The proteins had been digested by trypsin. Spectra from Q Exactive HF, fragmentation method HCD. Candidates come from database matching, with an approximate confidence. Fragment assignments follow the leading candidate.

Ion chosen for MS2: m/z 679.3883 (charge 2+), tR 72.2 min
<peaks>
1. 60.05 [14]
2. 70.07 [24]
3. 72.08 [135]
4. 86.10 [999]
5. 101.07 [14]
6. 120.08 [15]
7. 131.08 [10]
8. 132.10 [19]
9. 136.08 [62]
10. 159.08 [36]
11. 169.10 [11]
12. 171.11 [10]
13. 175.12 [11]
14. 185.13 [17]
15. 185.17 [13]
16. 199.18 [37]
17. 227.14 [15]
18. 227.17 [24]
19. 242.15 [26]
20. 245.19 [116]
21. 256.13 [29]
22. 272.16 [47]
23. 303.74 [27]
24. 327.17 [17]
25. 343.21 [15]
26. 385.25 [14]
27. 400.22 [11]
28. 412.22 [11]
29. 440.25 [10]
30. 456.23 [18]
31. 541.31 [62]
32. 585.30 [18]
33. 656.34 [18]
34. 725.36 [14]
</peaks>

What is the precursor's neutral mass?
Using (m/z − 1.00728) × 2, the mass is 1356.762 Da.

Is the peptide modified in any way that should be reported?
No, none.

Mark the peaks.
mz,ion
132.10,y1
245.19,y2
159.08,b2
272.16,b3
400.22,b4
585.30,b6
656.34,b7
227.17,y2-18
725.36,b8-18
60.05,a1
131.08,a2
185.13,int. AL
242.15,int. LQ
385.25,int. SALL
72.08,immonium V
86.10,immonium L/I
101.07,immonium Q

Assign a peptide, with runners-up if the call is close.
SALQNAASVSALLL
Posterior probability: 99%

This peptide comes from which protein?
Chaperonin GroEL (groEL, A0A3F3GZF0), residues 499 to 512.

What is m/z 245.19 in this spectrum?
m/z 245.19, ion y2, the last 2 residues (LL), charge 1+.

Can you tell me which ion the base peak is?
For m/z 86.10, the assignment is immonium L/I: the immonium ion of leucine or isoleucine.

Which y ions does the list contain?
y1 and y2.